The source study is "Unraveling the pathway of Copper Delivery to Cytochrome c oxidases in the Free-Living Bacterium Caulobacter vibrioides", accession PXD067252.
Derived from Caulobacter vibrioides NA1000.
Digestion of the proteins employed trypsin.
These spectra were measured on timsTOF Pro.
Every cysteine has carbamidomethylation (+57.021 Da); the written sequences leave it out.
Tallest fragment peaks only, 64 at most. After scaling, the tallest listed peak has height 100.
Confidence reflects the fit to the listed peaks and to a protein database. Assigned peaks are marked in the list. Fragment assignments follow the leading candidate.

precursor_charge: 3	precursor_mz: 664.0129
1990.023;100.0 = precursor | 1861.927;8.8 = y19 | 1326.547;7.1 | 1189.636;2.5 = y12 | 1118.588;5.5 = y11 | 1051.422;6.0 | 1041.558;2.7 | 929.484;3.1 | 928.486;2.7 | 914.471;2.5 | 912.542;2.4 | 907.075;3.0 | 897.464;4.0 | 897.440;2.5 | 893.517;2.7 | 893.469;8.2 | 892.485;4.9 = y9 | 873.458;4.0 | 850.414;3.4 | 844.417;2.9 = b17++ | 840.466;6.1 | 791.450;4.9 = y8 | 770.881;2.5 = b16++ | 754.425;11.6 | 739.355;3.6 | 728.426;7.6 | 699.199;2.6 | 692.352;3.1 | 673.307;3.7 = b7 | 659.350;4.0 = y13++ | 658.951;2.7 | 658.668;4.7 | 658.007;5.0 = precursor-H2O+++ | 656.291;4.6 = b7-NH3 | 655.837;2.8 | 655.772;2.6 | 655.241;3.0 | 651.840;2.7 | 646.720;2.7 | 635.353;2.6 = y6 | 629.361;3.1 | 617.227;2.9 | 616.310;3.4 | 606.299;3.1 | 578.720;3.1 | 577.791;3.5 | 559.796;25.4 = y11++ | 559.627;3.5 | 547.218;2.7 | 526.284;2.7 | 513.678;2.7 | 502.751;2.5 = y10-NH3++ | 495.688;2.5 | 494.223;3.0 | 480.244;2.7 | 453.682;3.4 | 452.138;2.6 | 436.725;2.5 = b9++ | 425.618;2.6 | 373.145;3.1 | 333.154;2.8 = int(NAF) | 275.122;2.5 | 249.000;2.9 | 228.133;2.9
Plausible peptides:
#1 KAEASEGKAPETGVNAFVGK: fairly high
PTMs: none
Elemental formula: C86H140N24O30
Cleavages seen: 9 of 19
Observed mass: 1989.017 Da
Residues whose order the peaks leave open: A2-G7, P10-E11, G13-V14, N15-A16, V18-K20